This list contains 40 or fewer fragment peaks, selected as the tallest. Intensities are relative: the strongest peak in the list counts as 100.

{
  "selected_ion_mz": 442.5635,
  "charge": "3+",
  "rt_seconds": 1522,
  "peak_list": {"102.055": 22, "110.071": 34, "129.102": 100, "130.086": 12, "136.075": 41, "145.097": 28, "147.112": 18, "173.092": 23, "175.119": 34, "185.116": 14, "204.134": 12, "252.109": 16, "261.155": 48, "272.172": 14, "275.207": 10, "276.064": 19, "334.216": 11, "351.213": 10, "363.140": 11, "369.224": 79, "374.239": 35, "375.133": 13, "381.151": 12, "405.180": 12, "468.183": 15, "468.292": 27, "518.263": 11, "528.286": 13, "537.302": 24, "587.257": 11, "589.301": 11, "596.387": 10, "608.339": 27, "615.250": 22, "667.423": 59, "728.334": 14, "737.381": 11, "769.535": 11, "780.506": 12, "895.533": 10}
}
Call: M(+15.99)KEIAEAYLGGK 0.99
Error: -0.8 ppm
Intensity explained: 42%
Bond coverage: 9 of 11
Protein match: Heat shock-related 70 kDa protein 2 (HSPA2, P54652)
Neutral mass: 1324.669 Da
Residues the ladder does not order: M1-E3
Ion assignments:
102.055: imm(E)
129.102: y(1)-H2O
130.086: y(1)-NH3
136.075: imm(Y)
147.112: y(1)
204.134: y(2)
261.155: y(3)
374.239: y(4)
405.180: b(3)
518.263: b(4)
537.302: y(5)
589.301: b(5)
608.339: y(6)
737.381: y(7)
Probable second peptide in the scan: DSAHGFLKVPPR/3 at m/z 441.91, with y(1) 175.119, y(2) 272.172, y(3) 369.224, b(5) 468.183, y(4) 468.292, y(5) 596.387, b(6) 615.250, b(7) 728.334

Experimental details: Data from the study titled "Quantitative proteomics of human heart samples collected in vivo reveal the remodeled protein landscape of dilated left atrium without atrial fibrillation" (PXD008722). Species: Homo sapiens. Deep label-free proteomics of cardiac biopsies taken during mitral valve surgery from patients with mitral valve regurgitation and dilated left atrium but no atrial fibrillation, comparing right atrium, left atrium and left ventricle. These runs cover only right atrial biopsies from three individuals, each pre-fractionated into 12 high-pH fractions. Recorded for this sample: material: right atrium biopsy; clinical group: mitral valve regurgitation; fraction: 2. The proteins had been digested by trypsin. Instrument and fragmentation method: Q Exactive, HCD.